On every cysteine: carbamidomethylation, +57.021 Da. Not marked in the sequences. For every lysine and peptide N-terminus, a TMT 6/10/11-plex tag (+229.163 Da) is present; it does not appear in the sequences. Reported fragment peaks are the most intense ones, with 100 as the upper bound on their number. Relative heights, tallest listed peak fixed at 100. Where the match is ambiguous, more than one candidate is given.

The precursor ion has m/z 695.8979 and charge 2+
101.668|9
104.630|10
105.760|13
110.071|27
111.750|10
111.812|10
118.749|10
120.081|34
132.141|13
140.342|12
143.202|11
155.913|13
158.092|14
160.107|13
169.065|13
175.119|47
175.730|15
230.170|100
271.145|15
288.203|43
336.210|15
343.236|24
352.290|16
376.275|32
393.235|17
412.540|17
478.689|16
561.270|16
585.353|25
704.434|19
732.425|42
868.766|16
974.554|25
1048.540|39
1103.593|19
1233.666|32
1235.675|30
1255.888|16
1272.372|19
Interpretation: INQFIEEIR (99%)
Elemental formula: C60[13C]4H104N15[15N]O18; Mass error: -0.5 ppm; Bond coverage: 6 of 8; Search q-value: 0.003; Source protein: Intraflagellar transport protein 74 homolog (IFT74, Q96LB3); Residues: 333-341; Protein's organism: Homo sapiens; Residues the ladder does not order: N2-Q3, I5-E6
Peak assignments:
175.12,y1
288.20,y2
1048.54,y8
585.35,b3
732.43,b4
974.55,b6
1103.59,b7
158.09,y1-NH3
704.43,a4
120.08,imm F
230.17,tag ion

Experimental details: Source organism: Homo sapiens. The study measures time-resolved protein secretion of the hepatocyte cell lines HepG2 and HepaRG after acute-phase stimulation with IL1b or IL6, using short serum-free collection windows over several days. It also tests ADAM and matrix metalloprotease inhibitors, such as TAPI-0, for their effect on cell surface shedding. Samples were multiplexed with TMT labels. Conditions of this sample: material: secretome (cell culture supernatant). Proteins were digested with trypsin. What were the spectra measured on? Q Exactive.